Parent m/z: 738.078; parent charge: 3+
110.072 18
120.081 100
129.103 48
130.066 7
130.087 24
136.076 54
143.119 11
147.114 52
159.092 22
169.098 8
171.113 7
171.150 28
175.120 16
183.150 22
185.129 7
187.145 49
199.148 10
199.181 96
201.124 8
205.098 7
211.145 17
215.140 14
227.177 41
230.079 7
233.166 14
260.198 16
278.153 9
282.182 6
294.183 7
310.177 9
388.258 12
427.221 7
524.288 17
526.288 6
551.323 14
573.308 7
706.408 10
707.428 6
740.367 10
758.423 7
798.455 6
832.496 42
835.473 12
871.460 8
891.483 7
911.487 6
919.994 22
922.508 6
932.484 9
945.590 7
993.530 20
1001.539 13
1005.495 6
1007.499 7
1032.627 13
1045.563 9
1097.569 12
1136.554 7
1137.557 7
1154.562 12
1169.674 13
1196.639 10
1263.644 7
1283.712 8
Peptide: LLFGGEALQNHSIPAIYGAIK
Estimated confidence: 0.99
PTMs: none; Monoisotopic mass: 2211.2052 Da; Share of listed intensity explained: 62%; Cleavages seen: 12 of 20; Measured neutral mass: 2211.212 Da
Marked peaks:
Imm-F: 120.08
a(2): 199.18
Imm-Y: 136.08
y(1): 147.11
y(1)-H2O: 129.10
y(8): 832.50
b(2): 227.18
y(1)-NH3: 130.09
y(18)++: 919.99
internal-IP-CO: 183.15
y(19)++: 993.53
Imm-H: 110.07
internal-IP: 211.15
y(2): 260.20
y(5): 551.32
y(11): 1169.67
y(4): 388.26
y(12): 1283.71
internal-SI: 201.12
internal-PA: 169.10
internal-FG: 205.10
y(17)++: 891.48
internal-AL: 185.13
y(9): 945.59
internal-PAIYGA: 573.31
y(15)++: 798.46
internal-IPA: 282.18

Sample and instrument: The peptides come from proteins digested with trypsin. Fragmentation type: HCD.